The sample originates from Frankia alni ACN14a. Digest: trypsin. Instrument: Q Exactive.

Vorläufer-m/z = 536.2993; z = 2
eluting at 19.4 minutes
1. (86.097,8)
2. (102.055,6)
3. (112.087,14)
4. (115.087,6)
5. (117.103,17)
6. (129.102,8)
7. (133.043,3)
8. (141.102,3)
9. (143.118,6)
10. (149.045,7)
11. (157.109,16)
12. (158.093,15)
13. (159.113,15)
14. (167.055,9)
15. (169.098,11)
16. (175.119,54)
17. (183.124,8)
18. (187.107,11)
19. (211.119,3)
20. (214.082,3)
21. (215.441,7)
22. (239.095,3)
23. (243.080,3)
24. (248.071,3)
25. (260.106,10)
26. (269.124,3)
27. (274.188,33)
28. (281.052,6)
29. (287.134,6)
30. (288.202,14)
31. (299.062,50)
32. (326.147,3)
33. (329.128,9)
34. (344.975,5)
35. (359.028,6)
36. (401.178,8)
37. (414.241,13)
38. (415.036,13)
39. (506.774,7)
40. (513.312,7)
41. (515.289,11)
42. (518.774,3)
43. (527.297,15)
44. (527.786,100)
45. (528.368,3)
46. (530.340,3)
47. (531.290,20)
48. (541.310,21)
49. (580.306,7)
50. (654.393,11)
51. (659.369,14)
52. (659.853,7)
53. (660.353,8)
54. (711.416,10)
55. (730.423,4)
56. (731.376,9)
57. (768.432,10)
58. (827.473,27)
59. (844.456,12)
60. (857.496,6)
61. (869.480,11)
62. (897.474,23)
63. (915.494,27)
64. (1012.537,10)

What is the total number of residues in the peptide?
10 residues long.

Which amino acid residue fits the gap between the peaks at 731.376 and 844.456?
The two peaks differ by 113.080; this matches leucine or isoleucine (L/I), residue mass 113.084.

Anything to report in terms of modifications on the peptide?
No.

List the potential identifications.
RAIAELGGER
P(correct): 0.99
Next best: none

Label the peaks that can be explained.
86.10 [imm. L/I], 102.06 [imm. E], 112.09 [imm. R-NH3], 157.11 [y1-H2O], 158.09 [y1-NH3], 175.12 [y1], 211.12 [b2-NH3], 287.13 [y2-NH3], 401.18 [y4-NH3], 513.31 [a5], 527.30 [precursor-H2O++], 527.79 [precursor-NH3++], 531.29 [y5], 541.31 [b5], 654.39 [b6], 711.42 [b7], 731.38 [y7], 768.43 [b8], 844.46 [y8], 869.48 [a9], 897.47 [b9], 915.49 [y9]

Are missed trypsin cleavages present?
n = 1; after R1.